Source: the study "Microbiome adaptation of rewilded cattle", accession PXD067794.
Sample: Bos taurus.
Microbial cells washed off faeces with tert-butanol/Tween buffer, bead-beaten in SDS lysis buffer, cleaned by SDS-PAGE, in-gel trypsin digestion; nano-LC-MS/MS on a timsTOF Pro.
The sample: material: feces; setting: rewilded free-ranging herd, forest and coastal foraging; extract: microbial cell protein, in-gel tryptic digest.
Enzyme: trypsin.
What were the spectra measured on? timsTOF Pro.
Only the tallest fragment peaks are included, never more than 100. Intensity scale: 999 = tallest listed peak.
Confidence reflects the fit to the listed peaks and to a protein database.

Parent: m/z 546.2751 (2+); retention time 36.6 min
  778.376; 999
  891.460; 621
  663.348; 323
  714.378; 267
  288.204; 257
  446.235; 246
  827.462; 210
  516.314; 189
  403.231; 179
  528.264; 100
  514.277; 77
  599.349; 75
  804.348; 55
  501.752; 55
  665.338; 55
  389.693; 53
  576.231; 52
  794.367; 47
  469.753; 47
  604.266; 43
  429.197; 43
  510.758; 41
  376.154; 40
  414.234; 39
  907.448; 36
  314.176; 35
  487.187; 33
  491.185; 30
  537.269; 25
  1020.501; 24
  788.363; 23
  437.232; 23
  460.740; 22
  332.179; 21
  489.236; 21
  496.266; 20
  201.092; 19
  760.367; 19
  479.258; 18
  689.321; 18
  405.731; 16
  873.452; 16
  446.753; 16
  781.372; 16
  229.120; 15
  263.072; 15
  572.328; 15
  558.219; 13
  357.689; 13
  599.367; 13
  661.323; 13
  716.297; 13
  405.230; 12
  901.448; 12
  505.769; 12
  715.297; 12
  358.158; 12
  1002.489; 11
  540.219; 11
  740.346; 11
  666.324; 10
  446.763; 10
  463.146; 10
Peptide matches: {"AEIDM(ox)LDIR": "almost certain"}
Modified residues: oxidation on M5 | Theoretical neutral mass: 1090.5329 Da | Measured neutral mass: 1090.536 Da | Order not fixed by the main ion series: I8-R9
Annotated peaks:
m/z 229.120: int. ID
m/z 263.072: int. DM(ox)
m/z 288.204: y2
m/z 314.176: b3
m/z 332.179: y5++
m/z 376.154: int. IDM(ox)
m/z 389.693: y6++
m/z 403.231: y3
m/z 414.234: y7-CH4SO++
m/z 429.197: b4
m/z 437.232: y7-H2O++
m/z 446.235: y7++
m/z 489.236: int. IDM(ox)L
m/z 491.185: int. DM(ox)LD
m/z 501.752: y8-H2O++
m/z 510.758: y8++
m/z 514.277: p-CH4SO++
m/z 516.314: y4
m/z 537.269: p-H2O++
m/z 558.219: b5-H2O
m/z 576.231: b5
m/z 599.349: y5-CH4SO
m/z 661.323: a6
m/z 663.348: y5
m/z 689.321: b6
m/z 714.378: y6-CH4SO
m/z 740.346: b7-CH4SO
m/z 760.367: y6-H2O
m/z 778.376: y6
m/z 804.348: b7
m/z 827.462: y7-CH4SO
m/z 873.452: y7-H2O
m/z 891.460: y7
m/z 1002.489: y8-H2O
m/z 1020.501: y8